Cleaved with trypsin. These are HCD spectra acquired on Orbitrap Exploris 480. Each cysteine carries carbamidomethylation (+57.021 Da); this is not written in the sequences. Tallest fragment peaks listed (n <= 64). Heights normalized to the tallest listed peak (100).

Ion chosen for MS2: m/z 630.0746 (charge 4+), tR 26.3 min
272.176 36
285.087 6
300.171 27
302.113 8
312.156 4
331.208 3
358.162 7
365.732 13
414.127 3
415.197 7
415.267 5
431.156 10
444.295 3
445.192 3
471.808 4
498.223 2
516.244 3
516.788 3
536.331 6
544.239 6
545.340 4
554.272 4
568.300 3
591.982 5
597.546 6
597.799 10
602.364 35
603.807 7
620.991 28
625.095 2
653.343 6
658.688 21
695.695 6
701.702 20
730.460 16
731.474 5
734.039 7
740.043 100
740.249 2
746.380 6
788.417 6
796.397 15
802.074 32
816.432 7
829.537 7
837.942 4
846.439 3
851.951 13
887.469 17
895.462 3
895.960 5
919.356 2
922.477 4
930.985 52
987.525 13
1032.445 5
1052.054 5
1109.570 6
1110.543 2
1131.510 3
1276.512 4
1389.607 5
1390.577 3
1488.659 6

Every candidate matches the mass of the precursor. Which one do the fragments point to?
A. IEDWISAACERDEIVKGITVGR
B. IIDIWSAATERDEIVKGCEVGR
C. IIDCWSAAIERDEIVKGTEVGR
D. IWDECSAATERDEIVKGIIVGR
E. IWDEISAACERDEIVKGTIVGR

(E)
Counting the matched b and y ions gives 21 for A, 3 for B, 2 for C, 12 for D and 27 for E.

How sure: 0.99
Peak assignments:
ion	m/z
y(3)+	331.208
y(4)+	444.295
y(5)+	545.340
y(6)+	602.364
y(7)+	730.460
y(7)++	365.732
y(8)+	829.537
y(8)++	415.267
y(9)++	471.808
y(10)++	536.331
y(14)++	816.432
y(15)++	851.951
y(15)+++	568.300
y(16)++	887.469
y(16)+++	591.982
y(17)++	930.985
y(17)+++	620.991
y(18)++	987.525
y(18)+++	658.688
y(19)++	1052.054
y(19)+++	701.702
y(20)++	1109.570
y(20)+++	740.043
y(21)+++	802.074
b(2)+	300.171
b(3)+	415.197
b(4)+	544.239
y(17)-NH3++	922.477
a(2)+	272.176
a(4)+	516.244
int. WD	302.113
int. DEI	358.162
int. WDE	431.156
int. DEIS	445.192